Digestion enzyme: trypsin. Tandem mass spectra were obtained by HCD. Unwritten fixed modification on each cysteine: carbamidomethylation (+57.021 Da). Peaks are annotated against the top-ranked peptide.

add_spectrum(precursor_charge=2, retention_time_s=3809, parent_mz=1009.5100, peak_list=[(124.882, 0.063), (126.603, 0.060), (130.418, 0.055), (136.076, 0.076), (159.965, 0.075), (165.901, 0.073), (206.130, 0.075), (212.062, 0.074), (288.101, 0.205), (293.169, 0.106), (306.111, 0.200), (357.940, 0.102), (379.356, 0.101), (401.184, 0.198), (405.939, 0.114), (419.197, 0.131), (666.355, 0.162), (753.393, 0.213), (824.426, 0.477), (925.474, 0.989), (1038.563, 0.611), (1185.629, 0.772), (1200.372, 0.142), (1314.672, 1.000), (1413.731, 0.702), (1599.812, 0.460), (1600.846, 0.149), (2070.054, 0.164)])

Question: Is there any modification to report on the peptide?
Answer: No, nothing to report.

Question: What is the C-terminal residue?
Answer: Arginine, R.

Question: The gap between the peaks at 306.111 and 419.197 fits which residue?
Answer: The distance between the peaks is 113.086, which fits the residue mass of leucine or isoleucine (L/I), 113.084.

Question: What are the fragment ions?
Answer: Imm-Y (136.076) | b3-H2O (288.101) | b3 (306.111) | b4-H2O (401.184) | b4 (419.197) | y6 (666.355) | y7 (753.393) | y8 (824.426) | y9 (925.474) | y10 (1038.563) | y11 (1185.629) | y12 (1314.672) | y13 (1413.731) | y14 (1599.812)

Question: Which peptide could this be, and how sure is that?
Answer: SMSLWVEFITASGYLSAR
Confidence: 0.99
Also possible: -

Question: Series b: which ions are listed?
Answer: b3 and b4.

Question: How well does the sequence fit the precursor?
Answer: Calculated m/z 1009.5062 implies an error of +3.7 ppm.

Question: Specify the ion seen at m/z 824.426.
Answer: The signal at m/z 824.426 corresponds to y8, namely the last 8 residues (ASGYLSAR), charge 1+.

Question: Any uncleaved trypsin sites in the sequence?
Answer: None.